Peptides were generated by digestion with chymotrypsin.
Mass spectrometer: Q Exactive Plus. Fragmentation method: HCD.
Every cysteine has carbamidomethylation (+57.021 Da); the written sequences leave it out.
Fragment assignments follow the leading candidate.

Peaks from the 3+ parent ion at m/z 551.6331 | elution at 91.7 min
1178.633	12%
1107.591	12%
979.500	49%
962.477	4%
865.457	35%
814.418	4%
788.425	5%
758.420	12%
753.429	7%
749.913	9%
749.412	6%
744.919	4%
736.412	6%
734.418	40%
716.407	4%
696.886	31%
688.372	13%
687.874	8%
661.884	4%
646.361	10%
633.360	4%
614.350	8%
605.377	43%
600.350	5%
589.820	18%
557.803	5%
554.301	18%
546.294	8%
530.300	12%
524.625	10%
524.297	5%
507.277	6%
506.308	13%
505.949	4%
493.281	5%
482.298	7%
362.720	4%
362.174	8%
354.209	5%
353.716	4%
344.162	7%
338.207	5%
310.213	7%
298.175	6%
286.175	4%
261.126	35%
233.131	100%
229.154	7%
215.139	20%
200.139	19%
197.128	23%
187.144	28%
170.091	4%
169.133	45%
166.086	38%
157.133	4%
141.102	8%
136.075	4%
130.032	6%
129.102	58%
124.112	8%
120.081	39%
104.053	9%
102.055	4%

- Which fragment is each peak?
  y1 at 166.086 | y4 at 506.308 | y5 at 605.377 | y6 at 734.418 | y7 at 865.457 | y8 at 979.500 | y9 at 1107.591 | y9^2+ at 554.301 | y10 at 1178.633 | y10^2+ at 589.820 | y11^2+ at 646.361 | y12^2+ at 696.886 | y13^2+ at 753.429 | b2 at 261.126 | b3 at 362.174 | b5 at 546.294 | b7 at 788.425 | y6-H2O at 716.407 | y8-NH3 at 962.477 | y12-NH3^2+ at 688.372 | y13-NH3^2+ at 744.919 | b2-CH4SO at 197.128 | b3-CH4SO at 298.175 | b3-H2O at 344.162 | b5-CH4SO at 482.298 | a2 at 233.131 | parent-CH4SO^3+ at 530.300 | internal LT-CO at 187.144 | internal AK at 200.139 | internal LT at 215.139 | internal TLA at 286.175 | immonium E at 102.055 | immonium M at 104.053 | immonium F at 120.081

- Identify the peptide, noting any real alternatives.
  M(+15.99)LTLAKNMEVRAIF - 99%

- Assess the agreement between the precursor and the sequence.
  A theoretical m/z of 551.6336 puts the error at -0.9 ppm.